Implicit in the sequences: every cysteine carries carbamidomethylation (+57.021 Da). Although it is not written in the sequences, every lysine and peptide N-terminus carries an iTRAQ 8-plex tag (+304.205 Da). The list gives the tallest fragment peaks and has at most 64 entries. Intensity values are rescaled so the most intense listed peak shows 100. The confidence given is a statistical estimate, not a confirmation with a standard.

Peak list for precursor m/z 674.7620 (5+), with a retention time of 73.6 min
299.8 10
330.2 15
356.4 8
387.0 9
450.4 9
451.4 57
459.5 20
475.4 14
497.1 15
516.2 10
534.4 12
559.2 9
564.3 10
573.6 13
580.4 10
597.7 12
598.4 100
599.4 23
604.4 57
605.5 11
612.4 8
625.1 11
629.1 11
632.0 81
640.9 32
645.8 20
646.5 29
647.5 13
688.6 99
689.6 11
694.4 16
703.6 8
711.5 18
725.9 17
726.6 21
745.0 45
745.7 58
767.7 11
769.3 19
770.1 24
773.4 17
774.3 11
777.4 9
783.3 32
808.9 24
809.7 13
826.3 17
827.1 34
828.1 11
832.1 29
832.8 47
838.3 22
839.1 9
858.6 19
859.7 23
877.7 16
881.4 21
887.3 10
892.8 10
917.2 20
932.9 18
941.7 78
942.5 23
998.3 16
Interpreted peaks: 451.4 is y1, 475.4 is b2, 580.4 is y2-H2O, 598.4 is y2, 599.4 is y2 isotope, 604.4 is b3, 605.5 is b3 isotope, 632.0 is b6++, 688.6 is b7++, 711.5 is y3, 745.0 is b8++, 827.1 is y11++, 858.6 is y4, 859.7 is b11++, 877.7 is y12++, 917.2 is b12++, 941.7 is y14++, 998.3 is y15++
Top hit: GLEPEKIIGATDSCGDLM[Oxidation]FLM[Oxidation]K (prob. 99%)
Share of listed intensity explained: 48%; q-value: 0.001; Residues whose order the peaks leave open: G1-L2, P4-K6, G9-A10, S13-M18

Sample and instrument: The sample was sourced from Rattus rattus. The sample: material: INS-1E insulinoma cells; strain: INS-1E. The proteins underwent trypsin digestion. Which instrument and fragmentation? LTQ Orbitrap Velos and CID. Fragment tolerance: 0.5 m/z.